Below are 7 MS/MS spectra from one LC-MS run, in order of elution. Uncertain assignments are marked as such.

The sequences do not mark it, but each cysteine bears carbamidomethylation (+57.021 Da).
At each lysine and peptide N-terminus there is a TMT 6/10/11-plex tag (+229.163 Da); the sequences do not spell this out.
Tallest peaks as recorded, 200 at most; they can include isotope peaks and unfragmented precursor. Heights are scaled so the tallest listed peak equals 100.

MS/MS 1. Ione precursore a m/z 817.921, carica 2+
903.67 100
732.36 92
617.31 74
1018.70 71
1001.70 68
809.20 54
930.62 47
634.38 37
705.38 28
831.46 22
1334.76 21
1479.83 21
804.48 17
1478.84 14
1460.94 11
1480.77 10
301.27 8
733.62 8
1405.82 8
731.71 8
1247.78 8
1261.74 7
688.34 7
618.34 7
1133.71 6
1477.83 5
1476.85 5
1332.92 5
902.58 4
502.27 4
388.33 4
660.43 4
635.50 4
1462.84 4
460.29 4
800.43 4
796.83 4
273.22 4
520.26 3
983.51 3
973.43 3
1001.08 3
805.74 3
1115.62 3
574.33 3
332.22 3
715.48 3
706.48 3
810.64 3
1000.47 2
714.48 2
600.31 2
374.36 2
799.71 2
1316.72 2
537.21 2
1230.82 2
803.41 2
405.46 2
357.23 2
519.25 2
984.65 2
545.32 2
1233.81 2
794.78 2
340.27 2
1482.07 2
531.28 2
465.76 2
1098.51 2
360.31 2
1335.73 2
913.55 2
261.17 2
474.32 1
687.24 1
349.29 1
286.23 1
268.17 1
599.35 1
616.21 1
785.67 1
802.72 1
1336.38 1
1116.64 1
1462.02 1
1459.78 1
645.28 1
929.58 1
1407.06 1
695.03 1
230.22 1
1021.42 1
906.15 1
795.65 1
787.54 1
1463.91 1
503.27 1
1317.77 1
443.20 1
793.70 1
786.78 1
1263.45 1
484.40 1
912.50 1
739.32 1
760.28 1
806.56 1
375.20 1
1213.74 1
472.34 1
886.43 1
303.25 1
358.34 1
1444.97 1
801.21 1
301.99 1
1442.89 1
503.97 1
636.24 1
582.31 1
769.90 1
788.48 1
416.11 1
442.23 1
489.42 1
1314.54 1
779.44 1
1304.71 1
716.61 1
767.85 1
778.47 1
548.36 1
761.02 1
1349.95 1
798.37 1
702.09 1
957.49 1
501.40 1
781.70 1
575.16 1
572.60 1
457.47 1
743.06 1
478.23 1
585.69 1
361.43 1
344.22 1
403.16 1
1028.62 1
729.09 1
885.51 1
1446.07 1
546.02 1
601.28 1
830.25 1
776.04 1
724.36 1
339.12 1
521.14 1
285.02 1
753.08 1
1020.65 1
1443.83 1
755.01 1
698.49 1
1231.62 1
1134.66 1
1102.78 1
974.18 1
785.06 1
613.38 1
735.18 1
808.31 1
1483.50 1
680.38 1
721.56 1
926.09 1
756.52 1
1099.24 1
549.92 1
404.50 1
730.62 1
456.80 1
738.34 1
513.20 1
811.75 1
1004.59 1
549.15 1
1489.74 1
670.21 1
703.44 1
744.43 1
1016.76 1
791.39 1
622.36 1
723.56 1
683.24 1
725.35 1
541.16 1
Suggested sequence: ASNN[Deamidated]DVVAPYAQR
Certainty: firm
Matched peaks: a1 (273.22), b1 (301.27), y3 (374.36), y3 13C (375.20), b2 (388.33), b3 (502.27), b3 13C (503.27), y4-NH3 (520.26), y4-NH3 13C (521.14), y4 (537.21), b4-NH3 (600.31), b4-NH3 13C (601.28), b4 (617.31), b4 13C (618.34), y5 (634.38), y5 13C (635.50), y6 (705.38), y6 13C (706.48), b5-H2O (714.48), b5-NH3 (715.48), b5-NH3 13C (716.61), b5 (732.36), y7 (804.48), precursor-H2O++ (809.20), b6 (831.46), a7 (902.58), y8 (903.67), b7 (930.62), b8-H2O (983.51), b8-H2O 13C (984.65), b8 (1001.70), y9 (1018.70), y10-H2O (1115.62), y10-H2O 13C (1116.64), y10 (1133.71), y10 13C (1134.66), y11-NH3 (1230.82), y11 (1247.78), b10 (1261.74), y12-H2O (1316.72), y12-H2O 13C (1317.77), b11 (1332.92), y12 (1334.76), y12 13C (1335.73), b12 (1460.94), b12 13C (1462.02)

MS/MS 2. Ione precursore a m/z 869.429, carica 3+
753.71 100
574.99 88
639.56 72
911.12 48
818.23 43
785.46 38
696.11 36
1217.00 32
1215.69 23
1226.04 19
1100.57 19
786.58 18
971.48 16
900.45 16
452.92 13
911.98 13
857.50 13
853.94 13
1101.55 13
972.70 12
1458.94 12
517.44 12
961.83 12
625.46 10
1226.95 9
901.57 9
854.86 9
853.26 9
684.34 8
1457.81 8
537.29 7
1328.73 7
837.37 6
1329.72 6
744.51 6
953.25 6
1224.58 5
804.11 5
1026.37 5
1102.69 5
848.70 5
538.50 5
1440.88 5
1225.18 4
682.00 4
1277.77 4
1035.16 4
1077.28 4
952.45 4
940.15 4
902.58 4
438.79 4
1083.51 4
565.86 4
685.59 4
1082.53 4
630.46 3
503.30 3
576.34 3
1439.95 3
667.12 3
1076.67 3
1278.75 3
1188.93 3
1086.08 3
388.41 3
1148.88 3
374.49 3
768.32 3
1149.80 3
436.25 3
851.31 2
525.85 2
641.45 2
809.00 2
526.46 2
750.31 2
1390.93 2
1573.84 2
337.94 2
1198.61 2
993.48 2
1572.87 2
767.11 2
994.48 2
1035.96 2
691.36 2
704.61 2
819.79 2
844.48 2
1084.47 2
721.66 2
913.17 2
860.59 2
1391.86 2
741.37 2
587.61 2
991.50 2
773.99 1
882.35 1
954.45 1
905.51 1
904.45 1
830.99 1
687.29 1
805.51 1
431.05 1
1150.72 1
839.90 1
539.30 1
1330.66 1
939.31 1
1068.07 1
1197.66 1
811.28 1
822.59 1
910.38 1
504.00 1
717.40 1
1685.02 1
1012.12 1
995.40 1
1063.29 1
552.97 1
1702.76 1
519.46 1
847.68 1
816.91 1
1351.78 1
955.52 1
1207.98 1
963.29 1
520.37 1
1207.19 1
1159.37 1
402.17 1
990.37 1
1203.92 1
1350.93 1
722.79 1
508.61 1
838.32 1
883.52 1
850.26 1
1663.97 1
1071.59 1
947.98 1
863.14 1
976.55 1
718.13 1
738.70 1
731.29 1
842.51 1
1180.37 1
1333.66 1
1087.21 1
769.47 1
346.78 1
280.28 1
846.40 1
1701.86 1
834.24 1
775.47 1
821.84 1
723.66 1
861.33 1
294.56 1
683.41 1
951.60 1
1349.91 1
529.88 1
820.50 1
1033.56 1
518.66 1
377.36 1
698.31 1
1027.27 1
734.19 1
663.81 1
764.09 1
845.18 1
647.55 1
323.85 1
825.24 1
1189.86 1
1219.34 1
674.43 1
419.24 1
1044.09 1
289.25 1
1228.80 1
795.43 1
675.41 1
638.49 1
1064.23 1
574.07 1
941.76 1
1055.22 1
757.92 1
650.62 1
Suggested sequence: KSTEEDEIDEADTFTFNR isolated at M+1
Certainty: firm
Matched peaks: b2++ (337.94), b3++ (388.41), y3 (436.25), b4++ (452.92), b5++ (517.44), y4 (537.29), b6++ (574.99), b7++ (639.56), y5 (684.34), b8++ (696.11), b9-H2O++ (744.51), b9++ (753.71), y6 (785.46), y6 13C (786.58), b10-H2O++ (809.00), b10++ (818.23), b11++ (853.26), y7 (900.45), y7 13C (901.57), b12++ (911.12), b13++ (961.83), y8 (971.48), b14++ (1035.16), b15-H2O++ (1076.67), y9-H2O (1082.53), y9-NH3 (1083.51), y9-NH3 13C (1084.47), y9 (1100.57), y9 13C (1101.55), y10 (1215.69), b7 (1277.77), b7 13C (1278.75), y11 (1328.73), y11 13C (1329.72), b8 (1390.93), b8 13C (1391.86), y12 (1457.81)

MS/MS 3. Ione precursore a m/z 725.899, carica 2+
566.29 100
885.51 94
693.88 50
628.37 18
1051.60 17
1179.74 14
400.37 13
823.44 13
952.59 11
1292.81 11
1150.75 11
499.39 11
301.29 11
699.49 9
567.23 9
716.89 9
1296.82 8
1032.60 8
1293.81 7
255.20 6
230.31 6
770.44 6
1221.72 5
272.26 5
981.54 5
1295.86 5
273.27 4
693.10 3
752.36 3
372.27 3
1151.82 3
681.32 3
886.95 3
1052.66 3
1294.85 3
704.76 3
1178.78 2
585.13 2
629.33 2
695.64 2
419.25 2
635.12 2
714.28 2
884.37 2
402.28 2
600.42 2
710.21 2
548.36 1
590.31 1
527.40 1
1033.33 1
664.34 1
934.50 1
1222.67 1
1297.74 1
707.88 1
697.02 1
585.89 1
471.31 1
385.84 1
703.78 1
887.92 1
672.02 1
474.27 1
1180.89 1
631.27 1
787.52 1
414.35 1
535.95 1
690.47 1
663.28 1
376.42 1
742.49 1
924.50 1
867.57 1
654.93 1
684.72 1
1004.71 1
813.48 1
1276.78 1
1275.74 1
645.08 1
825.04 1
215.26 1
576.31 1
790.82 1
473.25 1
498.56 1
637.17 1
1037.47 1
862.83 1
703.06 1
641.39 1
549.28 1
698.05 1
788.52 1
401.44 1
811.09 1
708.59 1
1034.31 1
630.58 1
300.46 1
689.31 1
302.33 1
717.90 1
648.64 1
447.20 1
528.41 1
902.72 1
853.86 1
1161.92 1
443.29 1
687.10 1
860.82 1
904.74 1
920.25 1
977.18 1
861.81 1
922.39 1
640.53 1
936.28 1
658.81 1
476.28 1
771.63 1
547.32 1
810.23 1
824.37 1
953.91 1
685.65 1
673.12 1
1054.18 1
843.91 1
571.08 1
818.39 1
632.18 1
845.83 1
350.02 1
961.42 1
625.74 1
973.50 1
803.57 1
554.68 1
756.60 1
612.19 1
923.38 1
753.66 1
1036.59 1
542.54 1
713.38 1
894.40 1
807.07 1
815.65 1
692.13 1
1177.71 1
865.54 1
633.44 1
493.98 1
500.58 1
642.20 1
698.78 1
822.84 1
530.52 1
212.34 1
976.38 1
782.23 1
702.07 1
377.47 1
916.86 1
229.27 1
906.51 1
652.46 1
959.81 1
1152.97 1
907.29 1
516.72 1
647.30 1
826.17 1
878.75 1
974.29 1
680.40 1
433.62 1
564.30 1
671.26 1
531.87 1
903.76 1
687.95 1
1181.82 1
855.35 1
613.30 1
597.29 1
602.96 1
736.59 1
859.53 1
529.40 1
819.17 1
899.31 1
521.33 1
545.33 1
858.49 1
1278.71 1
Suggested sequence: AVVEAAN[Deamidated]FFPR
Certainty: firm
Matched peaks: y2-NH3 (255.20), y2 (272.26), b1 (301.29), a2 (372.27), b2 (400.37), b2 13C (401.44), b3 (499.39), b3 13C (500.58), y4 (566.29), y4 13C (567.23), b4 (628.37), b4 13C (629.33), b5 (699.49), precursor-H2O++ (716.89), y6 (752.36), b6 (770.44), b6 13C (771.63), y7 (823.44), y7 13C (824.37), b7 (885.51), y8 (952.59), b8 (1032.60), y9 (1051.60), y9 13C (1052.66), y10 (1150.75), y10 13C (1151.82), b9 (1179.74), b9 13C (1180.89)

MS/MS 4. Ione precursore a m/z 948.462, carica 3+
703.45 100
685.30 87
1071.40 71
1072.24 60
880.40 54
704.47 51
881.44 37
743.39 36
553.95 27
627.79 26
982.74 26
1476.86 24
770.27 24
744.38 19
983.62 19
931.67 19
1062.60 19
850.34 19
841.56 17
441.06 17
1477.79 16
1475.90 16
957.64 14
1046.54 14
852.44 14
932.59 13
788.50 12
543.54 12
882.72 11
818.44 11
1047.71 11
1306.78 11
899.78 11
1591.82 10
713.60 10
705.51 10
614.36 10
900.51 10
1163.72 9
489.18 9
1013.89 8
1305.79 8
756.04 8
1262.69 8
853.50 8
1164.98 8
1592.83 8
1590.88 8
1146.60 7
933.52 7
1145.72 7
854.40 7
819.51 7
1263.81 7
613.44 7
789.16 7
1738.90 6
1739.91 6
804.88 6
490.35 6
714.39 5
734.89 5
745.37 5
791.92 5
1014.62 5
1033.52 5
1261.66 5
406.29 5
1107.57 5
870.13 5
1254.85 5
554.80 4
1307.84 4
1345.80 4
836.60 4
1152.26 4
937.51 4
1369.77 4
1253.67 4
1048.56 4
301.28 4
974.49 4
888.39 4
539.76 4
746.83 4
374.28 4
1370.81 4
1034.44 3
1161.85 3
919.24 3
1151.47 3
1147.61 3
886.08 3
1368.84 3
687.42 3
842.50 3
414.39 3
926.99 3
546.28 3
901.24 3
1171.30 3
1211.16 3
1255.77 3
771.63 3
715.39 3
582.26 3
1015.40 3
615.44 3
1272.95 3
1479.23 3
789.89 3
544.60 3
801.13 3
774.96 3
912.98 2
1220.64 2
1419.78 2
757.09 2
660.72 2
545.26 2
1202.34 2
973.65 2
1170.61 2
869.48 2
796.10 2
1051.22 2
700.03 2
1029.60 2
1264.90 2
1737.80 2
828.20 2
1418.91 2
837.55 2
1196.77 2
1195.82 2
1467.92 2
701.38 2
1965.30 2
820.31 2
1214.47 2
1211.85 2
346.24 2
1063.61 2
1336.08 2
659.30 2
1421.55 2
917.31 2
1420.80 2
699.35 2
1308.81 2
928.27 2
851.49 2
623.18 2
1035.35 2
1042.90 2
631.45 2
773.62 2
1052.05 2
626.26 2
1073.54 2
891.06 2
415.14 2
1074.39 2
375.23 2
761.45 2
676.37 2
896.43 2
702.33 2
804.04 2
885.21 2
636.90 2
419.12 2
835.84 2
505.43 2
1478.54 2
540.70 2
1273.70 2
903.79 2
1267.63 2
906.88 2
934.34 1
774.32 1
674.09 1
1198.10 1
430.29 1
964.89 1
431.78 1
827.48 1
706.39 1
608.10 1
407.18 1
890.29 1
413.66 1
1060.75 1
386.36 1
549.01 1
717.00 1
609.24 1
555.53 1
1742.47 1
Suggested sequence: AIEAEHPEFN[Deamidated]GLCVDLDPTVSGSR
Certainty: good
Matched peaks: y4 (406.29), y4 13C (407.18), b2 (414.39), b6++ (441.06), b7++ (489.18), b3 (543.54), b3 13C (544.60), b8++ (553.95), b4 (614.36), b4 13C (615.44), b9++ (627.79), b10++ (685.30), y7 (703.45), y7 13C (704.47), b11++ (713.60), b5 (743.39), b5 13C (744.38), b12++ (770.27), y15++ (796.10), y8 (818.44), y8 13C (819.51), b13++ (850.34), a6 (852.44), y16++ (869.48), b6 (880.40), b6 13C (881.44), b14++ (899.78), y9 (931.67), y9 13C (932.59), y18++ (982.74), b16++ (1013.89), y10 (1046.54), y10 13C (1047.71), y19++ (1051.22), b17++ (1071.40), y11 (1145.72), b9 (1253.67), y12 (1305.79), b10 (1368.84), y14 (1475.90), y15 (1590.88), y16 (1737.80)

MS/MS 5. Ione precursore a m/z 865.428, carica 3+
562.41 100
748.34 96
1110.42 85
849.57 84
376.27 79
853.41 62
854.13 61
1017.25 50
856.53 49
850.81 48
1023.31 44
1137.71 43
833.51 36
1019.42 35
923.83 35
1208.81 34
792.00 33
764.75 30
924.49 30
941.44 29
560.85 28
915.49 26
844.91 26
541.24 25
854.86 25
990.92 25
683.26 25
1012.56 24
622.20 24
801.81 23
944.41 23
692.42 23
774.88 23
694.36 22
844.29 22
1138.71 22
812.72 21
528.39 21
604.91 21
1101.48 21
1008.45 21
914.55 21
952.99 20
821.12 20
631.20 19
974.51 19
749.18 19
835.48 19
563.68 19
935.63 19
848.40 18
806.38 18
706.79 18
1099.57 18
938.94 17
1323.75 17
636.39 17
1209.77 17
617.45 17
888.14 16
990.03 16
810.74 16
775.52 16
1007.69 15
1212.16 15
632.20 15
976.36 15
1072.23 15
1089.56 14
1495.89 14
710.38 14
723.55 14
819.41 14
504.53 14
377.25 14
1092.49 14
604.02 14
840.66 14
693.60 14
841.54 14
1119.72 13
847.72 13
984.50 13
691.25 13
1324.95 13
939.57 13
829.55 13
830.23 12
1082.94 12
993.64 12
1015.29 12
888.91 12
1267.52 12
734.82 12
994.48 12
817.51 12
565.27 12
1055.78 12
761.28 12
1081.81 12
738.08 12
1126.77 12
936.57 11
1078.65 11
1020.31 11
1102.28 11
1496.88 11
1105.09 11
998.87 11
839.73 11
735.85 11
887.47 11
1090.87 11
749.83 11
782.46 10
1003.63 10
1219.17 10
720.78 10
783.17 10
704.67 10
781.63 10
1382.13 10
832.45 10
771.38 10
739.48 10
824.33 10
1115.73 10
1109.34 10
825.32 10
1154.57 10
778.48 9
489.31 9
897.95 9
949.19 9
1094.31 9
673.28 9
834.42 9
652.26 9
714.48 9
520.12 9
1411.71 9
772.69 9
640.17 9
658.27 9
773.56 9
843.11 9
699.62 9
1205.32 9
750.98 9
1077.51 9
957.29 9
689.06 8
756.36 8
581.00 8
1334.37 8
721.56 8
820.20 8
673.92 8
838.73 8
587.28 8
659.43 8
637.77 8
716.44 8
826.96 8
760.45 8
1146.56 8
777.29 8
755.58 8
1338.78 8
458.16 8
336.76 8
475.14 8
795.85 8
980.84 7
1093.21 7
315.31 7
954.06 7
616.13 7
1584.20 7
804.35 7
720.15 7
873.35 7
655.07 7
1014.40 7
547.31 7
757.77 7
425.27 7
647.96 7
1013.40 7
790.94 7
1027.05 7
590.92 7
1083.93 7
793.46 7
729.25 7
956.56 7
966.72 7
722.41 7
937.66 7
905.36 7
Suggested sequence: IN[Deamidated]GTGTLSYADGDSYTGEWK
Certainty: good
Matched peaks: a1 (315.31), y1 (376.27), y1 13C (377.25), y5++ (425.27), b2 (458.16), y2 (562.41), b10++ (604.91), y4 or b13++ (748.34), b14++ (792.00), y5 (849.57), b7 (887.47), b16++ (923.83), b8-H2O (956.56), b8 (974.51), y16++ (990.03), y6 (1012.56), y6 13C (1013.40), b18++ (1017.25), y7 (1099.57), b19++ (1110.42), y19++ (1126.77), b9 (1137.71), b9 13C (1138.71), b10 (1208.81), b10 13C (1209.77), b11 (1323.75), b11 13C (1324.95), b13 (1495.89), b13 13C (1496.88)

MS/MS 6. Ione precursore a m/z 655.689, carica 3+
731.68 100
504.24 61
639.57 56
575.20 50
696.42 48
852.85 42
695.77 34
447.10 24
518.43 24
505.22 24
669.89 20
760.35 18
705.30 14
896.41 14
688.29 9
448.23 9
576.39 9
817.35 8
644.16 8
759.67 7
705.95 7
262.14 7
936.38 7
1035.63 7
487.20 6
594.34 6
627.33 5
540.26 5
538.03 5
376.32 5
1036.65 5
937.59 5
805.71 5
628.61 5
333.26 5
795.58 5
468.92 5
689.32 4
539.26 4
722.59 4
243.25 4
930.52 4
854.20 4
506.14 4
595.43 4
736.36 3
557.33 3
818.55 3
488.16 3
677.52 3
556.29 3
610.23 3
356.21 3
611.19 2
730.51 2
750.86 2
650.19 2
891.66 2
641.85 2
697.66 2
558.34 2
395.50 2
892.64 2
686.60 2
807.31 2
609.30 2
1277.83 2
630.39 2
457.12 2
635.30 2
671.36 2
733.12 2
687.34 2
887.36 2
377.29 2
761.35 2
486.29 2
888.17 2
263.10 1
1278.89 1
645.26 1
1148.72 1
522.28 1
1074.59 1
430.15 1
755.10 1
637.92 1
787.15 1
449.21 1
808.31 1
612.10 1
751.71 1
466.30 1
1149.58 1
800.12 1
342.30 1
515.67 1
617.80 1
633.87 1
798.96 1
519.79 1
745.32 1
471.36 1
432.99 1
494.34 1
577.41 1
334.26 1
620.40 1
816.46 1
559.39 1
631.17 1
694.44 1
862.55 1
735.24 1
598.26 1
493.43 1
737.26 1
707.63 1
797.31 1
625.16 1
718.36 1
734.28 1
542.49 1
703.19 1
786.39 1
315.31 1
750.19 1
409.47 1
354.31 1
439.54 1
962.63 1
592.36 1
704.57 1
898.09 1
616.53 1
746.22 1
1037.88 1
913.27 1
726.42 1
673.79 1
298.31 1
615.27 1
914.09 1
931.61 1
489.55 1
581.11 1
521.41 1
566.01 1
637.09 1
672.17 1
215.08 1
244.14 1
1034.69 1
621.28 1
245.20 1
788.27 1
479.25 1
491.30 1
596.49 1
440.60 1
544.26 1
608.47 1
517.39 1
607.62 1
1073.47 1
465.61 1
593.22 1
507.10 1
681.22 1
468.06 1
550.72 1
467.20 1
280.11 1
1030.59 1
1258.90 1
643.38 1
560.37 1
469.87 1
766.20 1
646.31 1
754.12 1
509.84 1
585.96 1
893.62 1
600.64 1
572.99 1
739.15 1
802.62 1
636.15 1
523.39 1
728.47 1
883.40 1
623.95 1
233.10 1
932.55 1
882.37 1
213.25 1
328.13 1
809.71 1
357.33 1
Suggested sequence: EYLTAEVLELAGNASR
Certainty: firm
Matched peaks: y2 (262.14), y3 (333.26), y4 (447.10), y4 13C (448.23), y5-NH3 (487.20), y5 (504.24), y5 13C (505.22), b7++ (518.43), y6 (575.20), y6 13C (576.39), b9++ (639.57), y7 (688.29), y7 13C (689.32), b10++ (695.77), b11++ (731.68), b4 (736.36), b4 13C (737.26), b12-H2O++ (750.86), b12++ (760.35), y8 (817.35), y8 13C (818.55), b14++ (852.85), b15++ (896.41), y9 (930.52), y9 13C (931.61), b6 (936.38), b7 (1035.63), b7 13C (1036.65)

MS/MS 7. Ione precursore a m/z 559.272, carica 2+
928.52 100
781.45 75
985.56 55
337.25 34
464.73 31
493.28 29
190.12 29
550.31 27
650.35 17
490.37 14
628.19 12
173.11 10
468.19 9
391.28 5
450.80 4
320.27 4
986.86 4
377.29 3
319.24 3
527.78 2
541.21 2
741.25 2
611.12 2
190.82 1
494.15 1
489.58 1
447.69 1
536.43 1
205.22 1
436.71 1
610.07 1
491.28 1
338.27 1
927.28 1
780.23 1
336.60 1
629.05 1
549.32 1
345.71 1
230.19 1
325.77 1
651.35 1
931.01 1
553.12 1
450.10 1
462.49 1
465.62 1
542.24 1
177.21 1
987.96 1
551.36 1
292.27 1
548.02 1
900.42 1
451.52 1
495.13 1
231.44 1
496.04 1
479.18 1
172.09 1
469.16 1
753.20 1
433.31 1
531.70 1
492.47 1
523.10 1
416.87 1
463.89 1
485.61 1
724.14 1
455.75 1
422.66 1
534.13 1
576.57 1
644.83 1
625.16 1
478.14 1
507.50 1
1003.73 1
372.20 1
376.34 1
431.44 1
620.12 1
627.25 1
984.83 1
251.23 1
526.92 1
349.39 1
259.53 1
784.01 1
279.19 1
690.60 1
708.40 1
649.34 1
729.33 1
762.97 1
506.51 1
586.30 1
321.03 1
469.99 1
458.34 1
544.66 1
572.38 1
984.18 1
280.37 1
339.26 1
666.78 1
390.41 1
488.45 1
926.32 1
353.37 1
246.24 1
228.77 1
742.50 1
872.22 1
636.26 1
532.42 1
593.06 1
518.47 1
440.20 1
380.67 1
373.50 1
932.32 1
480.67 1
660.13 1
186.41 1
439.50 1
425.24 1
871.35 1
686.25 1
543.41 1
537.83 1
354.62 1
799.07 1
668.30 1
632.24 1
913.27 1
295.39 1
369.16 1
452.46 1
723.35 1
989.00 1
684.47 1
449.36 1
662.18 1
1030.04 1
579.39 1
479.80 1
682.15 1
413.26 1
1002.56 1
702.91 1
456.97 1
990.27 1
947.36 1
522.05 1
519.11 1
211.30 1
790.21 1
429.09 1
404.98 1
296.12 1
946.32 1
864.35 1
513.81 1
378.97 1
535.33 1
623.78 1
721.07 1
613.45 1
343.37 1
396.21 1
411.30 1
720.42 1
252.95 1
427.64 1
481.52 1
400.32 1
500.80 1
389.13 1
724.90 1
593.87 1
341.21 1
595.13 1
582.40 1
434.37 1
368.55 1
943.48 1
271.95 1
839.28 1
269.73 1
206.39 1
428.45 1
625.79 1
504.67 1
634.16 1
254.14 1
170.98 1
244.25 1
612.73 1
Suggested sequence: FLCMFGN
Certainty: tentative
Other candidates: FICMFGN (tentative)
The sequence fits with Ile and with Leu.
Matched peaks (best match): y2-NH3 (173.11), y2 (190.12), y3-H2O (319.24), y3-NH3 (320.27), y3 (337.25), b1 (377.29), y4 (468.19), y4 13C (469.16), b2 (490.37), b2 13C (491.28), precursor-H2O++ (550.31), y5 (628.19), y5 13C (629.05), b3 (650.35), b3 13C (651.35), y6 (741.25), b4 (781.45), b5 (928.52), b6 (985.56)

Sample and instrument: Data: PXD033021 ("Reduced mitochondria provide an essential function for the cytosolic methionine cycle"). Sample organism: Paratrimastix pyriformis. Experimental condition: material: cells; tmt channels: differential centrifugation subcellular fractions (LOPIT). The proteins had been digested by trypsin. How were the spectra acquired? On Orbitrap Fusion, using CID. Fragment m/z values are accurate only to about 0.5.